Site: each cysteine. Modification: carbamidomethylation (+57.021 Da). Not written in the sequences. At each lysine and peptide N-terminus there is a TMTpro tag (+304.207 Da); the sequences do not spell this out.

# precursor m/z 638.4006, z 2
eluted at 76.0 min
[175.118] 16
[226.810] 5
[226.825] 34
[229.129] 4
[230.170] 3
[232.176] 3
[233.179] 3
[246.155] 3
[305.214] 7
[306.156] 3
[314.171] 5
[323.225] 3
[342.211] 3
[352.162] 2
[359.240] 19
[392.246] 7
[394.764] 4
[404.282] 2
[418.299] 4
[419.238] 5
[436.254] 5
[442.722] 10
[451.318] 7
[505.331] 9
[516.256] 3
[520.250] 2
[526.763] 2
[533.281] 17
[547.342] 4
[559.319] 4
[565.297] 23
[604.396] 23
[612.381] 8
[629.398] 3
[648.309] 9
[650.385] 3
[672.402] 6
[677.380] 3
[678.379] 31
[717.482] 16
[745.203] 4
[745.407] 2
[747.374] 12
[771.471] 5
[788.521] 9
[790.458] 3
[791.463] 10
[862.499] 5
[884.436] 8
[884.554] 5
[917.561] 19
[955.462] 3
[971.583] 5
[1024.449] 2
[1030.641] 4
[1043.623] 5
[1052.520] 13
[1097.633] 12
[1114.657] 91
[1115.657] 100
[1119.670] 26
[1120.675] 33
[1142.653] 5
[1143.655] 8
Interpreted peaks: 175.118 y1, 229.129 y2-17, 246.155 y2, 305.214 intact tag, 314.171 internal IAE, 342.211 y3-17, 359.240 y3, 392.246 b1, 505.331 b2, 559.319 y5, 604.396 b3, 629.398 p-18^2, 672.402 y6, 717.482 b4, 771.471 y7, 788.521 b5, 884.554 y8, 917.561 b6, 1030.641 b7
Rank 1: SLVIAELAR
Estimated probability: 99%
Runners-up: none
Molecular formula: C51[13C]7H103N13[15N]2O16 | Monoisotopic mass: 1274.7883 Da | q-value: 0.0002 | Neutral mass: 1274.787 Da | Order not shown by the fragments: none

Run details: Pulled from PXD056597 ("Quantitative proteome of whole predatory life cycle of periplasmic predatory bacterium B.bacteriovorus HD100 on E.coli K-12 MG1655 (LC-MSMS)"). The sample was taken from Bdellovibrio bacteriovorus HD100. The sample: strain: HD100 and K-12 MG1655; material: cell pellet; genotype: wild type; medium: Ca/HEPES buffer. Proteolysis: trypsin. The peptides were measured on Orbitrap Fusion Lumos.